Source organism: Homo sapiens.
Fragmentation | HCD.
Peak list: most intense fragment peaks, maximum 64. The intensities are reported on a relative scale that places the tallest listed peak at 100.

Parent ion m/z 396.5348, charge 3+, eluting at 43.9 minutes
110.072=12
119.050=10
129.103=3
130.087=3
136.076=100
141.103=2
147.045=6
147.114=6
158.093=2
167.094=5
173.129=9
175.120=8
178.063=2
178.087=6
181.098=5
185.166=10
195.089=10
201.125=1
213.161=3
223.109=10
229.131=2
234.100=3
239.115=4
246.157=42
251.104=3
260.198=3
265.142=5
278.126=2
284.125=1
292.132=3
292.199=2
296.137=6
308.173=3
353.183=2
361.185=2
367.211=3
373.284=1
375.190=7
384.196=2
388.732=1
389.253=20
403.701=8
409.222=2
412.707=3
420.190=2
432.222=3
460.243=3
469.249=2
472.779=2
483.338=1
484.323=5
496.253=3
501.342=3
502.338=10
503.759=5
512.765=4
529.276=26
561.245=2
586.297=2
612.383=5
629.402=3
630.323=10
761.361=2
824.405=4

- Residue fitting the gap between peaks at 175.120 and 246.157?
  Taking the difference yields 71.037, in agreement with alanine (A), residue mass 71.037.

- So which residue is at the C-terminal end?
  R, that is, arginine.

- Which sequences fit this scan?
  YSIGHTPADAR [almost certain]

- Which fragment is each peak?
  175.120: y(1); 246.157: y(2); 361.185: y(3); 181.098: y(3)++; 432.222: y(4); 529.276: y(5); 265.142: y(5)++; 630.323: y(6); 384.196: y(7)++; 824.405: y(8); 412.707: y(8)++; 469.249: y(9)++; 512.765: y(10)++; 251.104: b(2); 158.093: y(1)-NH3; 229.131: y(2)-NH3; 375.190: y(7)-H2O++; 403.701: y(8)-H2O++; 460.243: y(9)-H2O++; 503.759: y(10)-H2O++; 223.109: a(2); 167.094: internal GH-CO; 173.129: internal SI-CO; 195.089: internal GH; 201.125: internal SI; 239.115: internal HT; 278.126: internal GHT-H2O; 284.125: internal PAD; 296.137: internal GHT; 308.173: internal IGH; 409.222: internal IGHT; 110.072: imm. H; 136.076: imm. Y

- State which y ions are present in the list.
  y1, y2, y3, y4, y5, y6, y7, y8, y9 and y10.

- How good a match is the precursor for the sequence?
  Taking 396.5316 as the calculated m/z, the error equals +8.0 ppm.

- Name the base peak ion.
  Ion: imm. Y. m/z: 136.076. Corresponds to the immonium ion of tyrosine.

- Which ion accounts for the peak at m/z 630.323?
  m/z 630.323 is due to y(6), that is, the last 6 residues (TPADAR), charge 1+.